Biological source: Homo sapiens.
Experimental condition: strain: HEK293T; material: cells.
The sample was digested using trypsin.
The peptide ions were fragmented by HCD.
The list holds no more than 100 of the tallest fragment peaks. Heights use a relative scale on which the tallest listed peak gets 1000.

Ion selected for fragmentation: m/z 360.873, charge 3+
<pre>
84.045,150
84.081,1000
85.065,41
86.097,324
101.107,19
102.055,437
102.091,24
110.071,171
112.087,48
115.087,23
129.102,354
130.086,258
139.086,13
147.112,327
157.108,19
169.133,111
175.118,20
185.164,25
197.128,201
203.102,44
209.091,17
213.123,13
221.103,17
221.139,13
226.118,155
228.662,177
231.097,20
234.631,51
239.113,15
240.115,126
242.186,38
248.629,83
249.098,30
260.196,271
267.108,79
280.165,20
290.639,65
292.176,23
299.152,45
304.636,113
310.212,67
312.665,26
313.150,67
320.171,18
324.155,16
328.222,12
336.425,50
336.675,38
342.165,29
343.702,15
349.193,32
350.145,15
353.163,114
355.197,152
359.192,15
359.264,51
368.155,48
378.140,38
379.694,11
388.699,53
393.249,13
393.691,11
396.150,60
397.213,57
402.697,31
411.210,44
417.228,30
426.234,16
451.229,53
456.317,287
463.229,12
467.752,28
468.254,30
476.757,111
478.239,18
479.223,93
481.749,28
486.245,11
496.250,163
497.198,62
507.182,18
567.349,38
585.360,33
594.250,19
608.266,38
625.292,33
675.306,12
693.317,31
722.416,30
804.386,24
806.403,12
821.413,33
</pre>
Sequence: KTEHEPVIK
How sure: fair
Close rivals: KTQ(deam)HEPVIK - speculative
Observed mass: 1079.597 Da
Assigned peaks under the best match: y1 (147.11), y2 (260.20), y3 (359.26), y4 (456.32), y4^2 (228.66), y5 (585.36), y6 (722.42), y7^2 (426.23), y8^2 (476.76), b3 (359.19), b4 (496.25), b4^2 (248.63), b5 (625.29), b5^2 (313.15), b7 (821.41), b7^2 (411.21), b8^2 (467.75), y1-H2O (129.10), y1-NH3 (130.09), y2-H2O (242.19), y5-H2O (567.35), y7-H2O^2 (417.23), b2-NH3 (213.12), b3-NH3 (342.17), b4-H2O (478.24), b4-NH3 (479.22), b4-NH3^2 (240.12), b5-NH3 (608.27), b5-NH3^2 (304.64), b6-NH3^2 (353.16), b7-NH3 (804.39), b7-NH3^2 (402.70), a1 (101.11), a4 (468.25), parent-NH3^3 (355.20), internal PV-CO (169.13), internal PV (197.13), internal TE-CO (203.10), internal TE (231.10), internal EH-CO (239.11), internal EH-H2O (249.10), internal EH (267.11), internal PVI (310.21), internal TEH-H2O (350.15), internal TEH (368.16), internal EHE-H2O (378.14), internal EHE (396.15), internal HEPV (463.23), internal TEHE (497.20), imm. E-H2O (84.05), imm. K-NH3 (84.08), imm. L/I (86.10), imm. E (102.06), imm. H (110.07)